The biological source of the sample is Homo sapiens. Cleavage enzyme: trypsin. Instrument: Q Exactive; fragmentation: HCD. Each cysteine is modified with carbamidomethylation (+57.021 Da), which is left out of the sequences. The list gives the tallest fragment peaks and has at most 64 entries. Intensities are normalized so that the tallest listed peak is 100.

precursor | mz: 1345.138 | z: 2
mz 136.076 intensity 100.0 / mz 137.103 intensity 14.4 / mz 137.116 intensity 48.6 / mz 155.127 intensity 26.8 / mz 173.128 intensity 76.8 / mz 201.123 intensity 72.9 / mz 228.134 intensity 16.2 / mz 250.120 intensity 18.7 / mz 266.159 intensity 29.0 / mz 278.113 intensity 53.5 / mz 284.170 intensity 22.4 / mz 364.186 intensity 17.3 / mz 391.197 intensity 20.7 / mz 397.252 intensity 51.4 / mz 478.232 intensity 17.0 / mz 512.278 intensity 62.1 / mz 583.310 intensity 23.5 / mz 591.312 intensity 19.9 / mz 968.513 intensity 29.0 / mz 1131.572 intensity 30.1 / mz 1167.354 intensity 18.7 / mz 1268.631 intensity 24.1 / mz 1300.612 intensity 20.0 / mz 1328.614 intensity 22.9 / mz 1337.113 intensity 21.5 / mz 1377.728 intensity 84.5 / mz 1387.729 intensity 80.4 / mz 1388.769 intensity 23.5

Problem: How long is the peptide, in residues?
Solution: Residue count: 23.

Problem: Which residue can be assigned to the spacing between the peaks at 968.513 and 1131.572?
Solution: The two peaks differ by 163.059; this matches tyrosine (Y), residue mass 163.063.

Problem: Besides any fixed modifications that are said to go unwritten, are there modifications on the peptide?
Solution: Yes. Modification(s): a heavy SILAC label on K23.

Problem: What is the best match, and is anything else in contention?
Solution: {"SIYNLNEDEELTHYGQSLADIEK[+8.0142]": "99%"}

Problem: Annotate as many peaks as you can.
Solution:
  136.076 Imm-Y
  137.116 y1-H2O
  155.127 y1
  173.128 a2
  201.123 b2
  228.134 int. NL
  250.120 int. YN-CO
  266.159 y2-H2O
  278.113 int. YN
  284.170 y2
  364.186 b3
  391.197 int. IYN
  397.252 y3
  478.232 b4
  512.278 y4
  583.310 y5
  591.312 b5
  968.513 y9
  1131.572 y10
  1268.631 y11

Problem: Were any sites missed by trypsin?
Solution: Count: 0.

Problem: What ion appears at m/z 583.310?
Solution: m/z: 583.310 | Ion: y5 | Description: the last 5 residues (ADIEK), charge 1+